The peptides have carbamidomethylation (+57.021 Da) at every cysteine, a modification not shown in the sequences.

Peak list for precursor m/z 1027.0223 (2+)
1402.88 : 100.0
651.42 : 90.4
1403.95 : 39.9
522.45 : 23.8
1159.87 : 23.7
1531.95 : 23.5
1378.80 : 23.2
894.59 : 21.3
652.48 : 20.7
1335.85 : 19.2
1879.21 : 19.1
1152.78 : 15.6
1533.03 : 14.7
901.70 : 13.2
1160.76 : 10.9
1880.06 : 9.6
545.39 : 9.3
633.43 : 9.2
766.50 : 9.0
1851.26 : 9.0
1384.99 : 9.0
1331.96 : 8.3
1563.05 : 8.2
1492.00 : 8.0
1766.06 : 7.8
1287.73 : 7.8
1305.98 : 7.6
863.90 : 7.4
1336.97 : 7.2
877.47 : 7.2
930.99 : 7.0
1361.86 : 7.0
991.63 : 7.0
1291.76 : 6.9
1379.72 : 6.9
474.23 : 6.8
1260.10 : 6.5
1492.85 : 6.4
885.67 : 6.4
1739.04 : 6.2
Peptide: LAAAFAISREEQDEYALR [very strong]
Monoisotopic mass: 2052.0276 Da
Mass error: +1.2 ppm
Share of listed intensity explained: 86%
Cleavages seen: 10 of 17
Precursor neutral mass: 2052.030 Da
Order not shown by the fragments: L1-A4, I7-R9, Y15-A16
Ion assignments: 474.23 is b(5), 522.45 is y(4), 545.39 is b(6), 633.43 is y(5)-H2O, 651.42 is y(5), 652.48 is y(5) isotope, 766.50 is y(6), 863.90 is y(14)^2+, 877.47 is y(7)-NH3, 894.59 is y(7), 901.70 is b(9), 1152.78 is y(9), 1159.87 is b(11), 1160.76 is b(11) isotope, 1287.73 is b(12), 1291.76 is y(10)-NH3, 1378.80 is y(11)-NH3, 1379.72 is y(11)-NH3 isotope, 1384.99 is b(13)-H2O, 1402.88 is b(13), 1403.95 is b(13) isotope, 1492.00 is y(12)-NH3, 1492.85 is y(12)-NH3 isotope, 1531.95 is b(14), 1533.03 is b(14) isotope, 1563.05 is y(13)-NH3, 1766.06 is b(16), 1879.21 is b(17), 1880.06 is b(17) isotope

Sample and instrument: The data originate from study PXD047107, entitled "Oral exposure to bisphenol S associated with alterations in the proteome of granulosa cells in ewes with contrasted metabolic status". The biological material was derived from Ovis aries. The sample: strain: Ile-de-France; material: granulosa cells from preovulatory follicles; fraction: gel band 3. Protein digestion was performed with trypsin. Instrument = LTQ Orbitrap Velos. MS2 resolution: low (0.5 m/z tolerance).